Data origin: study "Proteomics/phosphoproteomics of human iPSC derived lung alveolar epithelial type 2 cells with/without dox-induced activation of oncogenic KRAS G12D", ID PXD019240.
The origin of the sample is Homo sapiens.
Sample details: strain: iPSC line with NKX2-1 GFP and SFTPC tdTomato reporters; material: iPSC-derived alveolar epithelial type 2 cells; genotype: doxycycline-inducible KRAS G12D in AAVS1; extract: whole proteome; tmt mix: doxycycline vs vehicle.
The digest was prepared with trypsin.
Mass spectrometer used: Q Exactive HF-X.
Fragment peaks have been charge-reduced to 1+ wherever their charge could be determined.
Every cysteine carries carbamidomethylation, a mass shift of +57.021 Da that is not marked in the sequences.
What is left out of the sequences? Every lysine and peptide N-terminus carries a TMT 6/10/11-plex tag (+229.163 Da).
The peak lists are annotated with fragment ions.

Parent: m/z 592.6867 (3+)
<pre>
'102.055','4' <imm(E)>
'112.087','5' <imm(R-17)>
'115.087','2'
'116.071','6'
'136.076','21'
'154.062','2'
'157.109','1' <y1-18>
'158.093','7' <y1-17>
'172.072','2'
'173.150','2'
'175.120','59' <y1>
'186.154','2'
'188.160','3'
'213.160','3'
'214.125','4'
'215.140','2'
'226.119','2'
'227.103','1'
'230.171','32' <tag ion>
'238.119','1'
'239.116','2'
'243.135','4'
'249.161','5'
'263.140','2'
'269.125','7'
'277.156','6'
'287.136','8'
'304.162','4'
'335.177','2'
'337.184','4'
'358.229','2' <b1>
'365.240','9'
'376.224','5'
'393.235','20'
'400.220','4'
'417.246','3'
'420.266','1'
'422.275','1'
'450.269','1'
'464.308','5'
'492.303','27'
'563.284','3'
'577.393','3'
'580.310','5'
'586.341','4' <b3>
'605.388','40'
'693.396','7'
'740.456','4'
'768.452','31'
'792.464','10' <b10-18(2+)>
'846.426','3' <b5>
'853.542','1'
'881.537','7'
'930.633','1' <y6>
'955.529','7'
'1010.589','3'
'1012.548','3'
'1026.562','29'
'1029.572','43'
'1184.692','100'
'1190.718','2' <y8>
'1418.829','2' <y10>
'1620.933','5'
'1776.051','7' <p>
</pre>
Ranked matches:
1. QLDMELVSVKR | good, 90%
Mods: only the fixed ones
Theoretical neutral mass: 1775.0381 Da
Backbone bonds with an ion: 4 of 10
Observed mass: 1775.038 Da
Residues whose order the peaks leave open: L2-D3, M4-E5, L6-K10